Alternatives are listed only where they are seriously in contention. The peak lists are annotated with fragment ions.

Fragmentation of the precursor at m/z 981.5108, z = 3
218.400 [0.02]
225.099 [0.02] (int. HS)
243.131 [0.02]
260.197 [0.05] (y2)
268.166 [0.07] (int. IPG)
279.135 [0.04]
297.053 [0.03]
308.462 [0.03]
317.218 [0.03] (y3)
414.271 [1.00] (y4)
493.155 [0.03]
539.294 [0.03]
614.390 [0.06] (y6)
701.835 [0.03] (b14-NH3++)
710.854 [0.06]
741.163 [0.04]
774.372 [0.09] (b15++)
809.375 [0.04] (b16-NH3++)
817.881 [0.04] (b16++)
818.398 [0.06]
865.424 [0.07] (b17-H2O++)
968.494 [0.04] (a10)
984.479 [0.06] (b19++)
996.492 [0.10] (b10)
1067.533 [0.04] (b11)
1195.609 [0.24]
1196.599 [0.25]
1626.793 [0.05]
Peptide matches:
1. TTYGAGFRAAAQHSQSLYGLFTSIPGLK | fairly confident
Modified residues: none | Share of listed intensity explained: 66% | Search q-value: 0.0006 | Measured neutral mass: 2941.511 Da

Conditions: Proteomics-type runs of Bacillus samples. Sample conditions: organism: Bacillus sp. Digestion of the proteins employed trypsin.